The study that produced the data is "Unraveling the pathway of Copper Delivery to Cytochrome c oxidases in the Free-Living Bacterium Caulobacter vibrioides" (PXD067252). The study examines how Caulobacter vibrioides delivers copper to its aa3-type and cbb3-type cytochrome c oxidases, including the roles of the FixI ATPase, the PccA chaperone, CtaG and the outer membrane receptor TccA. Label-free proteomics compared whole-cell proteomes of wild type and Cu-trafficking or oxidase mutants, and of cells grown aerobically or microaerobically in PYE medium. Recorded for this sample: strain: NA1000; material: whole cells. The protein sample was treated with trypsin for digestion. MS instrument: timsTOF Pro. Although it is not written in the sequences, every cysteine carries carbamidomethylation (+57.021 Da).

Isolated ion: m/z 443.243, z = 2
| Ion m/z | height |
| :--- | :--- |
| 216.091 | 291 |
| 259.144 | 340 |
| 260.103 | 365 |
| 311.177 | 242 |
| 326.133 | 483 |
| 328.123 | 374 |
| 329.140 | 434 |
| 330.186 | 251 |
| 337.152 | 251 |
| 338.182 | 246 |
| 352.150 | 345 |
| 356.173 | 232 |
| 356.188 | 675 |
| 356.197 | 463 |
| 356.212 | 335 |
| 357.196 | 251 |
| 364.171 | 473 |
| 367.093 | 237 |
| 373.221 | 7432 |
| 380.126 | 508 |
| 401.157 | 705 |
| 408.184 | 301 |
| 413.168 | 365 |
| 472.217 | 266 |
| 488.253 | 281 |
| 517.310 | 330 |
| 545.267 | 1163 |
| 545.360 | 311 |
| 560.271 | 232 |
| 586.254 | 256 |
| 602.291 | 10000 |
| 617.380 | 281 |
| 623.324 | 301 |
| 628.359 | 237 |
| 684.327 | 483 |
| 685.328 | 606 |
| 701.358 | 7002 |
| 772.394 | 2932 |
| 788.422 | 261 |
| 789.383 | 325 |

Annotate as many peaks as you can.
y6+ at 602.29; y3+ at 373.22; y7+ at 701.36; y8+ at 772.39; y5+ at 545.27; y3-NH3+ at 356.19; y7-NH3+ at 684.33; y2-NH3+ at 259.14; y4+ at 488.25

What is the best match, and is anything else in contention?
LAVGGDPTR
How sure: 0.99

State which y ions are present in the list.
y3, y4, y5, y6, y7 and y8.

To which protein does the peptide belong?
tRNA N6-adenosine threonylcarbamoyltransferase (tsaD, Q9ABZ9), residues 197 to 205.

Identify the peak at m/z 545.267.
Assignment for m/z 545.267: y5+, i.e. the last 5 residues (GDPTR), charge 1+.